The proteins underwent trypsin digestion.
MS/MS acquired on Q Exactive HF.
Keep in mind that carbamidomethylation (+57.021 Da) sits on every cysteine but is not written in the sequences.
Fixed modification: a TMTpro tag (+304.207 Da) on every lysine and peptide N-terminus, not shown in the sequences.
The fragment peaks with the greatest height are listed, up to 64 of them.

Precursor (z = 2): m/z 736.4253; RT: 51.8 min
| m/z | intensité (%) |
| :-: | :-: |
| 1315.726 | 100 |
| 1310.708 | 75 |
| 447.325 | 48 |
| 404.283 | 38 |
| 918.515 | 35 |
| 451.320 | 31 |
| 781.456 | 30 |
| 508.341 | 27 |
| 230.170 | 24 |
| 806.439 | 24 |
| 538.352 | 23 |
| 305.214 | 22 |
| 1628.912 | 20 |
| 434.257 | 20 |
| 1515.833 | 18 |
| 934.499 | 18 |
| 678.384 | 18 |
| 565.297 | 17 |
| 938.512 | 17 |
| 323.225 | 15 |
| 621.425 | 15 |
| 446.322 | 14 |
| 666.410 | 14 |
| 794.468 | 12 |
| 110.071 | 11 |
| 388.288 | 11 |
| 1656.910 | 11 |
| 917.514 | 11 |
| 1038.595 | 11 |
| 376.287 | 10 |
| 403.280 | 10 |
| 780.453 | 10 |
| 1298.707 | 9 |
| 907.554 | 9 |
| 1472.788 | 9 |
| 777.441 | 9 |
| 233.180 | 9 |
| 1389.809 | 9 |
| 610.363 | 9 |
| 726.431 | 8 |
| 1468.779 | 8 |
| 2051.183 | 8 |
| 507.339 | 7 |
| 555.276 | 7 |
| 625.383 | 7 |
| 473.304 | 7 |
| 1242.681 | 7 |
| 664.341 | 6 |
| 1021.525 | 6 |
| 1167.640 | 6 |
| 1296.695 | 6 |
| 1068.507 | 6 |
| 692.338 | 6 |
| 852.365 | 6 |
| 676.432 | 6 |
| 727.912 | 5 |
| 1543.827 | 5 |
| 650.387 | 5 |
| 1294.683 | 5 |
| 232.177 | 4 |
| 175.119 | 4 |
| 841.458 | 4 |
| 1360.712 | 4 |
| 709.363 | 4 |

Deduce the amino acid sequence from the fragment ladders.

For the precursor at m/z 736.4253 in charge state 2+, the neutral mass is 1470.836 Da.

y series from the C-terminal end, starting value H2O + H+ (19.018):
y1 451.320: +432.302 = K(+304.21)
y2 538.352: +87.032 = S
y3 666.410: +128.058 = Q
y4 794.468: +128.058 = Q
y5 907.554: +113.086 = L/I
y6 1038.595: +131.041 = M
From the end of the y ladder to the whole peptide (MH+): 433.25 = E with the terminal +304.21

Stepping through the b ions from the N-terminus, beginning from a proton (1.007):
b1 434.257: +433.250 = E with the terminal +304.21
b2 565.297: +131.040 = M
b3 678.384: +113.087 = L/I
b4 806.439: +128.055 = Q
b5 934.499: +128.060 = Q
b6 1021.525: +87.026 = S
Spacing between the final b ion and MH+ minus water: 432.31 = K(+304.21)

Calculated mass 1470.836 Da; matched peptide EMLQQSK. The steps do not tell L from I, so the letters chosen there are not shown by the ladders.

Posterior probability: 99%
Assigned peaks:
451.320	y_1
806.439	b_4
538.352	y_2
305.214	whole tag
434.257	b_1
934.499	b_5
678.384	b_3
565.297	b_2
666.410	y_3
794.468	y_4
1038.595	y_6
907.554	y_5
777.441	y_4-NH3
1021.525	b_6
727.912	p-NH3++
650.387	a_3